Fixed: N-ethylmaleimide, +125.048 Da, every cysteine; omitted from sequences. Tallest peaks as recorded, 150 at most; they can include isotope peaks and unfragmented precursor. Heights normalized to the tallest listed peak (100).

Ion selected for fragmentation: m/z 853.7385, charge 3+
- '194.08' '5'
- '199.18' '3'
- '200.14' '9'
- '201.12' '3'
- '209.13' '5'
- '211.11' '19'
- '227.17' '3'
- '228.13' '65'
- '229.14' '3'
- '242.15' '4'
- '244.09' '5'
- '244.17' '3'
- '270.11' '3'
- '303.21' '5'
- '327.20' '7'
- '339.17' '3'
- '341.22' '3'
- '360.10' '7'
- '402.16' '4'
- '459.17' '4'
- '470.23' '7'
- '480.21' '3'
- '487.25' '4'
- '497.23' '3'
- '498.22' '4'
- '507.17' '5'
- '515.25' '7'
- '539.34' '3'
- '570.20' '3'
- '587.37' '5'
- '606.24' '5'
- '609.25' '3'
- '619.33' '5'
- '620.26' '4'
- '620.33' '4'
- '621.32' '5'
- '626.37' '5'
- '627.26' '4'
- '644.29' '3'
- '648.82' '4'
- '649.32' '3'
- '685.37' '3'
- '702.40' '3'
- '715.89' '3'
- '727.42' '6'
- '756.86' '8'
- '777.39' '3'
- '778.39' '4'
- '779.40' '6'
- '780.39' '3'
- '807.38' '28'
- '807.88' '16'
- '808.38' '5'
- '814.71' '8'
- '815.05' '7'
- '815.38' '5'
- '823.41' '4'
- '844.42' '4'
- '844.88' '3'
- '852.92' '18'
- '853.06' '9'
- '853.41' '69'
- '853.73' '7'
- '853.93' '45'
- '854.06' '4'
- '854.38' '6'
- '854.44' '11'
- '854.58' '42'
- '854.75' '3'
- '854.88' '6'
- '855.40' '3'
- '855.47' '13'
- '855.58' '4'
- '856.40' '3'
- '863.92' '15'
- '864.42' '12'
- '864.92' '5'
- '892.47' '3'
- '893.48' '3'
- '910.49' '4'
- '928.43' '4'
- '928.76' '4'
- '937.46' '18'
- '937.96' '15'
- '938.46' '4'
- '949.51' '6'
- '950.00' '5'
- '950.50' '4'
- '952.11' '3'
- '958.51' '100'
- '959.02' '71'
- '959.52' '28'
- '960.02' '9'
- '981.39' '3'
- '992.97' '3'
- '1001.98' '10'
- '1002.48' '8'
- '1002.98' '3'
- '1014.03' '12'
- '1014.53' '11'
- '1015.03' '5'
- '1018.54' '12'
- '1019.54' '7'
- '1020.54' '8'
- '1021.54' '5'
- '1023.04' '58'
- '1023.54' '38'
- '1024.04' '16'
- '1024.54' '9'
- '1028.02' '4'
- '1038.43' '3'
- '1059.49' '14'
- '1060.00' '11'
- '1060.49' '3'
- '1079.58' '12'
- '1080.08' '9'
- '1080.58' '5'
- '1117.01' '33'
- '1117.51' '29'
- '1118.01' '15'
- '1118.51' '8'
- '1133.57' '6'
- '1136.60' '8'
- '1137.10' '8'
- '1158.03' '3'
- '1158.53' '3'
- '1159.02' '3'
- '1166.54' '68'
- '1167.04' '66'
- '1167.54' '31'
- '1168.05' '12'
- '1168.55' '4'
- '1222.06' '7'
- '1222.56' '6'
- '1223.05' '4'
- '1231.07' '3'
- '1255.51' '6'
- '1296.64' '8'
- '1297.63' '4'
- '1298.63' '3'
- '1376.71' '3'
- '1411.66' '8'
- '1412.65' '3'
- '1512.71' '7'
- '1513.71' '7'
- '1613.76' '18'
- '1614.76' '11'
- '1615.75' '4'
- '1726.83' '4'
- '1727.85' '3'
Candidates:
* VQVDDEFITTDYDYQTSHVKR (confidence 99%)
Formula: C112H167N29O40
Monoisotopic mass: 2558.1925 Da
Intensity explained: 46%
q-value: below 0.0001
Taxon: Drosophila melanogaster
Measured neutral mass: 2558.194 Da
Stretches of unproven order: V1-Q2, H18-V19, K20-R21
What each peak is:
y2: 303.21
y4: 539.34
y5: 626.37
y6: 727.42
y7: 855.47
y8: 1018.54
y9: 1133.57
y10: 1296.64
y10++: 648.82
y11: 1411.66
y12: 1512.71
y12++: 756.86
y13: 1613.76
y13++: 807.38
y14: 1726.83
y14++: 863.92
y15++: 937.46
y16++: 1001.98
y17++: 1059.49
y18++: 1117.01
y19++: 1166.54
b2: 228.13
b3: 327.20
y16-H2O++: 992.97
y20-NH3++: 1222.06
b2-NH3: 211.11
a2: 200.14
prec+++: 853.73
internal DDE: 360.10
internal VDDE: 459.17
internal YQTS: 480.21
internal DDEF: 507.17
b2 isotope: 229.14
y10++ isotope: 649.32
y13++ isotope: 807.88
y13++ 2nd isotope: 808.38
y14++ isotope: 864.42
y14++ 2nd isotope: 864.92
y15++ isotope: 937.96
y15++ 2nd isotope: 938.46
y16++ isotope: 1002.48
y16++ 2nd isotope: 1002.98
y8 isotope: 1019.54
y8 2nd isotope: 1020.54
y8 3rd isotope: 1021.54
y17++ isotope: 1060.00
y17++ 2nd isotope: 1060.49
y18++ isotope: 1117.51
y18++ 2nd isotope: 1118.01
y18++ 3rd isotope: 1118.51
y19++ isotope: 1167.04
y19++ 2nd isotope: 1167.54
y19++ 3rd isotope: 1168.05
y20-NH3++ isotope: 1222.56
y20-NH3++ 2nd isotope: 1223.05
y10 isotope: 1297.63
y10 2nd isotope: 1298.63
y11 isotope: 1412.65
y12 isotope: 1513.71
y13 isotope: 1614.76
y14 isotope: 1727.85

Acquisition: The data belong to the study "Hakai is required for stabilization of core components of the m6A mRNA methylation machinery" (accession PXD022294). The biological material was derived from Drosophila melanogaster. Recorded for this sample: strain: S2R+; material: cells; genotype: control knockdown (lacZ dsRNA). Peptides were generated by digestion with trypsin. Which instrument and fragmentation? Q Exactive Plus and HCD.